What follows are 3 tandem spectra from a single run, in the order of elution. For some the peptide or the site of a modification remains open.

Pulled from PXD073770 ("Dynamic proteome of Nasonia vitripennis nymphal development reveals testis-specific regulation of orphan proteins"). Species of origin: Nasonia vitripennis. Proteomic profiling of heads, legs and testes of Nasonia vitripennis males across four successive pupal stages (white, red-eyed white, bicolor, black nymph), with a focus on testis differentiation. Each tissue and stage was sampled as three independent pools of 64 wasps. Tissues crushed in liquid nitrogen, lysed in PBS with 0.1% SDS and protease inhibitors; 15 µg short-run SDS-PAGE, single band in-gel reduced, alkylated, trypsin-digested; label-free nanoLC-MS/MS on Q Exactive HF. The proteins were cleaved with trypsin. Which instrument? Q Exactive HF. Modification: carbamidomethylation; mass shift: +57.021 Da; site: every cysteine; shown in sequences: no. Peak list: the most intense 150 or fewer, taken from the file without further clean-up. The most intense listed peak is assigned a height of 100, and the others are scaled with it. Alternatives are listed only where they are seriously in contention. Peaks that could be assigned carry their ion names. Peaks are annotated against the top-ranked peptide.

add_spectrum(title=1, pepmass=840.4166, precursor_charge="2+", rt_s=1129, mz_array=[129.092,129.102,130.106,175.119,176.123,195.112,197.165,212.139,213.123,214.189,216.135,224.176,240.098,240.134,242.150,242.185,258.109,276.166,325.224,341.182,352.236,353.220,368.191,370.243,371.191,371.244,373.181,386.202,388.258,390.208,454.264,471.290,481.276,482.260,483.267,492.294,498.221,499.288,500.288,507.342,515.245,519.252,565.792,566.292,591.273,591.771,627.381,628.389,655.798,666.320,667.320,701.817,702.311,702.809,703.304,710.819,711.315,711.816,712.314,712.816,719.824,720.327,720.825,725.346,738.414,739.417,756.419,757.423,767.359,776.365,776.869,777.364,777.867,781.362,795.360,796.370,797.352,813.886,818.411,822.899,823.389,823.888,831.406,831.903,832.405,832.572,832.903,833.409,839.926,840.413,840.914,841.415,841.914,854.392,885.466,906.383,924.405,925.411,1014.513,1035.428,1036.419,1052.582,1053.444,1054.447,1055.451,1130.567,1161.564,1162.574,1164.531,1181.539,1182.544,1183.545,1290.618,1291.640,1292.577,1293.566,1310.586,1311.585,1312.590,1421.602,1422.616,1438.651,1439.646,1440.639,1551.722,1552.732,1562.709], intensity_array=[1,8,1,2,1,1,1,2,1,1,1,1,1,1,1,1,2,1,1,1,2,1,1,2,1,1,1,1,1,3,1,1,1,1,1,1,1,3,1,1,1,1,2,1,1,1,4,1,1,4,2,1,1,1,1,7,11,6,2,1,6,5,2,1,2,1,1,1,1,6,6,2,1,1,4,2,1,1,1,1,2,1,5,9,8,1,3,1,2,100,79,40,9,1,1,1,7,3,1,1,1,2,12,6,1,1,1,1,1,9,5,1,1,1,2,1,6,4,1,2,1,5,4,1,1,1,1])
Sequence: unknown

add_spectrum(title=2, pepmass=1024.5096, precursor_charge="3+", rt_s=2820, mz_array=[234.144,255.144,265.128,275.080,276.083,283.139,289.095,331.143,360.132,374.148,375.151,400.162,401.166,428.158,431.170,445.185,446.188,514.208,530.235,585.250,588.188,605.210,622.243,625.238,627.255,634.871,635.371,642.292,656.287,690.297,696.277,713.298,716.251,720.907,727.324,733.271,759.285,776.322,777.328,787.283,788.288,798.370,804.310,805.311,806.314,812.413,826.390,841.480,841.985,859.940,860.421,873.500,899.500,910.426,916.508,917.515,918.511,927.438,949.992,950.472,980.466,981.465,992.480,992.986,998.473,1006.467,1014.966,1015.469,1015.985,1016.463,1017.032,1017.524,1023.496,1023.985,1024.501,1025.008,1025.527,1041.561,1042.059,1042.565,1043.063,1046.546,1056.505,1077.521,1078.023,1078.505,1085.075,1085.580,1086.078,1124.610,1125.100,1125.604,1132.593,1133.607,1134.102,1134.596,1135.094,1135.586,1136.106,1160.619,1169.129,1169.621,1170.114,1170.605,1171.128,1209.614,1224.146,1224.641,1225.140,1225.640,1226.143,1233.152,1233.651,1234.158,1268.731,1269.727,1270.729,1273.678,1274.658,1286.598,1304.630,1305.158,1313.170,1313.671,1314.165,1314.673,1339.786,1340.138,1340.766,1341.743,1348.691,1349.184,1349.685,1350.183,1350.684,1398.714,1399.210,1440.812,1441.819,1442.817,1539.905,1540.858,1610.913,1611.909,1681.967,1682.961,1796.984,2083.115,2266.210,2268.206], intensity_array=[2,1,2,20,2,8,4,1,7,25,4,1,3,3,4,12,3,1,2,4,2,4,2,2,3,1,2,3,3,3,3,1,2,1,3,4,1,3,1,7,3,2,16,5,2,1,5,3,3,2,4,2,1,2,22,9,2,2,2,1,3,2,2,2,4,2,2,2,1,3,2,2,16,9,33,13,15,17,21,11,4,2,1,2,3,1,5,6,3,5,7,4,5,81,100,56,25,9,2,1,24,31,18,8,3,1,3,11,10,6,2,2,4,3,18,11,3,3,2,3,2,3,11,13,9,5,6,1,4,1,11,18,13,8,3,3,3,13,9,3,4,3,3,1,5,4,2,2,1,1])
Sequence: no confident match

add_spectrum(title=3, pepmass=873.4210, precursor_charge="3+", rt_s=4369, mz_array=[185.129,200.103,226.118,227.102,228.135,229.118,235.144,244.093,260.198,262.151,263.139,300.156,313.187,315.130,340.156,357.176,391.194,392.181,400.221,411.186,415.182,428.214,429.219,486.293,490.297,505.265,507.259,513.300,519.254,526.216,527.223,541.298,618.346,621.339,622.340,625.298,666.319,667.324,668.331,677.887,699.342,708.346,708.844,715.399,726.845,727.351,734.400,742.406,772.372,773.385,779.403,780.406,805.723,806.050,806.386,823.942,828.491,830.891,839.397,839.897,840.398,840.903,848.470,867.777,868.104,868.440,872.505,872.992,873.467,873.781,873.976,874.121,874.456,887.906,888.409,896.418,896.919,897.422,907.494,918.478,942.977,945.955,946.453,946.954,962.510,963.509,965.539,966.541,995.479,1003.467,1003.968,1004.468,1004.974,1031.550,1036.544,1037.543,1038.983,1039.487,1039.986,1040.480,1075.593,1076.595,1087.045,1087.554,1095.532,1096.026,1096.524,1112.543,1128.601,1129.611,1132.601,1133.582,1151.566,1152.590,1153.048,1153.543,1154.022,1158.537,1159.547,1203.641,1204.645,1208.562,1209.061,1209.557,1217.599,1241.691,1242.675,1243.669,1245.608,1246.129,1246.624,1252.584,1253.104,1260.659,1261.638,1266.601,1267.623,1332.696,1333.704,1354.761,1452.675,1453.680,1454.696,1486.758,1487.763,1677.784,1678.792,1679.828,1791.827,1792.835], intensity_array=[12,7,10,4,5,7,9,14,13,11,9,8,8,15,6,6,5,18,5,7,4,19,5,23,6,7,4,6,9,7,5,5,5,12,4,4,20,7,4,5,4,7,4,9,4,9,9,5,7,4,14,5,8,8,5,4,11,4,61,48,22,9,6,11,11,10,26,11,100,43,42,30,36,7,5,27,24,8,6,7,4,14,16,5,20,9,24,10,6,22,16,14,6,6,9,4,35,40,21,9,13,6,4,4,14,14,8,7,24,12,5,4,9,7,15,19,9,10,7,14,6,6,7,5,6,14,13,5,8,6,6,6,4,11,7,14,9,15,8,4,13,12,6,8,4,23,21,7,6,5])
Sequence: not identified
Part of the spectrum fits: VYEILYHLTQPEIK (2+, m/z 873.48): y2 260.20, b2 263.14, b3 392.18, y4 486.29, b4 505.27, b5 618.35, y6 715.40, b7 918.48, y8 965.54, b8 1031.55, y9 1128.60, b9 1132.60, y10 1241.69, b10 1260.66, b12 1486.76